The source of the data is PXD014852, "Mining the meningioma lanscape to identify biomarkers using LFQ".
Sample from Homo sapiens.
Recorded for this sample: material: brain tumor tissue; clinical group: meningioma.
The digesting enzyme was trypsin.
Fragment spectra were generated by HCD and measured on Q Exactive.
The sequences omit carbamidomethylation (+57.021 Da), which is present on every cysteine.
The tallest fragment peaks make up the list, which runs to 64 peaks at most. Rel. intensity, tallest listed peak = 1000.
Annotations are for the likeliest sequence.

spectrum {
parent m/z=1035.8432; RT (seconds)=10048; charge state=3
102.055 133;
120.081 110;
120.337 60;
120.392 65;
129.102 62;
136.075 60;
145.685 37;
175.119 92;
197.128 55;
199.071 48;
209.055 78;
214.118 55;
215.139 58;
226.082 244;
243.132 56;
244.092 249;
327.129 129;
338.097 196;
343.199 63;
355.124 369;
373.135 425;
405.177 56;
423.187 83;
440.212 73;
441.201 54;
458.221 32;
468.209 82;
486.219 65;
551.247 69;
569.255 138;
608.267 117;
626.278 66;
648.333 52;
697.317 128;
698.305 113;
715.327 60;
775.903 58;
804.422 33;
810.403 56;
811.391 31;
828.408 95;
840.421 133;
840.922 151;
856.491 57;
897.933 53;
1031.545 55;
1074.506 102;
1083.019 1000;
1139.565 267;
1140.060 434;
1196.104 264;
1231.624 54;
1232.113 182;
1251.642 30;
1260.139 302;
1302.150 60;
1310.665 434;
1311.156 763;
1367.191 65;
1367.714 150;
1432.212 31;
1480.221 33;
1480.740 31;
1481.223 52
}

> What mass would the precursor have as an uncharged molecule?
Multiplying (m/z − 1.00728) by 3 gives a neutral mass of 3104.508 Da.

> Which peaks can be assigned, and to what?
y1 = 175.119, y6 = 648.333, y8 = 804.422, y10 = 1031.545, y14^2 = 775.903, y15^2 = 840.421, y16^2 = 897.933, y19^2 = 1083.019, y20^2 = 1139.565, y21^2 = 1196.104, y22^2 = 1231.624, y23^2 = 1260.139, y24^2 = 1310.665, y25^2 = 1367.191, b2 = 244.092, b3 = 373.135, b4 = 486.219, b7 = 715.327, b8 = 828.408, y19-NH3^2 = 1074.506, y24-NH3^2 = 1302.150, y27-NH3^2 = 1480.221, b2-H2O = 226.082, b3-H2O = 355.124, b4-H2O = 468.209, b5-H2O = 569.255, b6-H2O = 626.278, b7-H2O = 697.317, b7-NH3 = 698.305, b8-H2O = 810.403, b8-NH3 = 811.391, a1 = 102.055, a4 = 458.221, int(IT-H2O) = 197.128, int(IT) = 215.139, int(EI) = 243.132, int(ITGA) = 343.199, imm. F = 120.081, y15^2 M+1 = 840.922, y20^2 M+1 = 1140.060, y24^2 M+1 = 1311.156

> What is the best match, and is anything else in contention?
ENEITGALLPCLDESRFENLGVSSLGER (confidence 0.99)

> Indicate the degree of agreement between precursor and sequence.
Since the calculated m/z is 1035.8434, the error works out to -0.2 ppm.

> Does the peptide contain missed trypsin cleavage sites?
1 skipped, after R16.

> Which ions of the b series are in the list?
b2, b3, b4, b7 and b8.